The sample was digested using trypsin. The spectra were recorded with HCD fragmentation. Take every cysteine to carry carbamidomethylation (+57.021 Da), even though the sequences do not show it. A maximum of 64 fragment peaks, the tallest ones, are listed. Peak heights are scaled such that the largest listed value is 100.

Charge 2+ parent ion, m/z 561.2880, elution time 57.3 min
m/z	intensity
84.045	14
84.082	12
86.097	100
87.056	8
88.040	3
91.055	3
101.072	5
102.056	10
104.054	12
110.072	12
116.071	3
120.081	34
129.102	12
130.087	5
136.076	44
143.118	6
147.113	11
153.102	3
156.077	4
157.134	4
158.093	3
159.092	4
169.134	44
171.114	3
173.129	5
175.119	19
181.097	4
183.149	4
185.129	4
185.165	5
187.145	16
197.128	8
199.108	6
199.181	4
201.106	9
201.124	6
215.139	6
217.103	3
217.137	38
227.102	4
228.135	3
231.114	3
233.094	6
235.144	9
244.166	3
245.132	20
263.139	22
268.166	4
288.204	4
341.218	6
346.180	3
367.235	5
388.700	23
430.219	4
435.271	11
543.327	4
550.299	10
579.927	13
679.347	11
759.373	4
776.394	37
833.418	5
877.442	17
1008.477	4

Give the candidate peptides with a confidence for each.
{"LMTPEDFIR": "secure, 99%"}

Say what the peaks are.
{"imm E-H2O": 84.045, "imm L/I": 86.097, "imm D": 88.040, "imm E": 102.056, "imm M": 104.054, "imm F": 120.081, "y1-NH3": 158.093, "int. TP-CO": 171.114, "y1": 175.119, "int. TP-H2O": 181.097, "int. TP": 199.108, "a2": 217.137, "int. PE": 227.102, "int. MT": 233.094, "b2": 245.132, "y2": 288.204, "b3": 346.180, "y6++": 388.700, "y7-H2O++": 430.219, "y3": 435.271, "y4": 550.299, "y5": 679.347, "y6-NH3": 759.373, "y6": 776.394, "y7": 877.442, "y8": 1008.477}